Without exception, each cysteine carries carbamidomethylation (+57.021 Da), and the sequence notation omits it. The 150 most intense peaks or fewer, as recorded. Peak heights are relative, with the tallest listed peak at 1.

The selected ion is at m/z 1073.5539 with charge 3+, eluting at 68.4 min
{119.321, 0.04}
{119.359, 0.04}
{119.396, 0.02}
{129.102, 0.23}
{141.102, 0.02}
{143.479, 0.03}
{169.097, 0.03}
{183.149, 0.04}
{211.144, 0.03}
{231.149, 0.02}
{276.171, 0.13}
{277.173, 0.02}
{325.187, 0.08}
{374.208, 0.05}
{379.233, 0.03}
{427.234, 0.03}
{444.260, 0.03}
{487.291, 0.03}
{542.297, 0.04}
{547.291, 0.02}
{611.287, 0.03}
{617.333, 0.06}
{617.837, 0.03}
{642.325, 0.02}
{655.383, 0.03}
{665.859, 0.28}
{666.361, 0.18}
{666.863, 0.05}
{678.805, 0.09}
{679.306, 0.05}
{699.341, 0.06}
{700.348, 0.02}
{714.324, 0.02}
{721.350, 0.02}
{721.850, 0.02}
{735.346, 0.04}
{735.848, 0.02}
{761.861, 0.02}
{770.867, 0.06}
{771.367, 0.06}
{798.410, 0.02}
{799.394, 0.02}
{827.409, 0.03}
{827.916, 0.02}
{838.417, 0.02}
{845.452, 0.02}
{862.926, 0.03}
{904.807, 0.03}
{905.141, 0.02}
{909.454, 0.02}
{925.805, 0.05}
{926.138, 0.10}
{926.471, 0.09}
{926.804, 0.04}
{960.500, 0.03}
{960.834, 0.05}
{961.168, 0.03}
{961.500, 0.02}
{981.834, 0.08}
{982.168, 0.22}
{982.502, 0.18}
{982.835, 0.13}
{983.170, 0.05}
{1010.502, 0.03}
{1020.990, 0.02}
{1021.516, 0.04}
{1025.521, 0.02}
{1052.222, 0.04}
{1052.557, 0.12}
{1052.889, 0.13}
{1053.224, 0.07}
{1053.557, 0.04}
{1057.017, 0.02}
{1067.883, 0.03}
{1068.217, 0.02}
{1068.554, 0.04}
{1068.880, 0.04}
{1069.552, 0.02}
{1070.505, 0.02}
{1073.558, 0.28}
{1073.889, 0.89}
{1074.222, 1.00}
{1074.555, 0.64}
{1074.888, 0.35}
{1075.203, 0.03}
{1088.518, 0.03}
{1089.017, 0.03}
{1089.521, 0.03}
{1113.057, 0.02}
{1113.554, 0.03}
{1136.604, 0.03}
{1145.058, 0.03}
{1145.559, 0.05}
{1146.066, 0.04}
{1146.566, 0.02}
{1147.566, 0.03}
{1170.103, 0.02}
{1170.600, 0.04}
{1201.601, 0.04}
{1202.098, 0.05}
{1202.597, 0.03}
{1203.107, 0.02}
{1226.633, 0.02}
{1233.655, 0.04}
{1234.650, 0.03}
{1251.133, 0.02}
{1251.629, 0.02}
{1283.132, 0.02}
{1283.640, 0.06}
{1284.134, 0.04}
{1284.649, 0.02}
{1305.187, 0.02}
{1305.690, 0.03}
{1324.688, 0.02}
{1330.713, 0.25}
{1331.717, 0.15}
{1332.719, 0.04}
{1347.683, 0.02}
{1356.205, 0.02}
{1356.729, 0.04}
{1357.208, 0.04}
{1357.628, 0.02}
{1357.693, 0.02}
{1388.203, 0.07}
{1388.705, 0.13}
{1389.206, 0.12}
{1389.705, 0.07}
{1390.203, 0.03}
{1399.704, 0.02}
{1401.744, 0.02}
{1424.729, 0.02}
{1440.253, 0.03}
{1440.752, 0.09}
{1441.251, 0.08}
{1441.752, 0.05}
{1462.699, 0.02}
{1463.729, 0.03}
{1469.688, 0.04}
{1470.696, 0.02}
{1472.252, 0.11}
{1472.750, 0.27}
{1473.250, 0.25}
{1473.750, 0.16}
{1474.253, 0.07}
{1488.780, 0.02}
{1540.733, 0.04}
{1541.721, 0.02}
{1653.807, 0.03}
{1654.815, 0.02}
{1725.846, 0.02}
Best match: FKPAPLYILDEVDAALDLSHTANIGM[Oxidation]M[Oxidation]IK
Assignment confidence: 0.99
Mods: oxidation on M26 and oxidation on M27
Monoisotopic mass: 3217.6403 Da
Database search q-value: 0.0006
Source protein: Mitotic chromosome and X-chromosome-associated protein mix-1 (mix-1, Q09591)
Protein positions: 1119-1147
Organism: Caenorhabditis elegans
Peaks accounted for:
129.10 → y1-H2O
276.17 → b2
277.17 → b2 isotope
427.23 → b4-NH3
444.26 → b4
547.29 → y5-CH4SO
611.29 → y5
838.42 → y7
845.45 → y8-CH4SO
909.45 → y8
981.83 → y27(3+)
982.17 → y27(3+) isotope
982.50 → y27(3+) 2nd isotope
982.84 → y27(3+) 3rd isotope
1010.50 → y9
1052.22 → precursor-CH4SO(3+)
1052.56 → precursor-CH4SO(3+) isotope
1052.89 → precursor-CH4SO(3+) 2nd isotope
1053.22 → precursor-CH4SO(3+) 3rd isotope
1067.88 → precursor-NH3(3+)
1068.22 → precursor-NH3(3+) isotope
1068.55 → precursor-NH3(3+) 2nd isotope
1068.88 → precursor-NH3(3+) 3rd isotope
1073.56 → precursor(3+)
1073.89 → precursor(3+) isotope
1074.22 → precursor(3+) 2nd isotope
1074.56 → precursor(3+) 3rd isotope
1088.52 → y20(2+)
1089.02 → y20(2+) isotope
1089.52 → y20(2+) 2nd isotope
1113.06 → y21-CH4SO(2+)
1113.55 → y21-CH4SO(2+) isotope
1145.06 → y21(2+)
1145.56 → y21(2+) isotope
1146.07 → y21(2+) 2nd isotope
1146.57 → y21(2+) 3rd isotope
1147.57 → y10
1170.60 → y11-CH4SO
1201.60 → y22(2+)
1202.10 → y22(2+) isotope
1202.60 → y22(2+) 2nd isotope
1203.11 → y22(2+) 3rd isotope
1251.13 → y23-CH4SO(2+)
1251.63 → y23-CH4SO(2+) isotope
1283.13 → y23(2+)
1283.64 → y23(2+) isotope
1284.13 → y23(2+) 2nd isotope
1324.69 → b25-NH3(2+)
1347.68 → y12
1356.21 → y25-CH4SO(2+)
1388.20 → y25(2+)
1388.71 → y25(2+) isotope
1389.21 → y25(2+) 2nd isotope
1389.71 → y25(2+) 3rd isotope
1440.25 → y27-CH4SO(2+)
1440.75 → y27-CH4SO(2+) isotope
1441.25 → y27-CH4SO(2+) 2nd isotope
1441.75 → y27-CH4SO(2+) 3rd isotope
1462.70 → y13
1463.73 → y27-NH3(2+)
1472.25 → y27(2+)
1472.75 → y27(2+) isotope
1473.25 → y27(2+) 2nd isotope
1473.75 → y27(2+) 3rd isotope

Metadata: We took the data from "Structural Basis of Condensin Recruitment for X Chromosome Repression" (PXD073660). Sample: Caenorhabditis elegans. Recorded for this sample: treatment: BS3 cross-linking; dose: 0.5 mM BS3; extract: in-gel trypsin digest of cross-linked bands. Digestion: trypsin. Mass spectrometer: Orbitrap Ascend.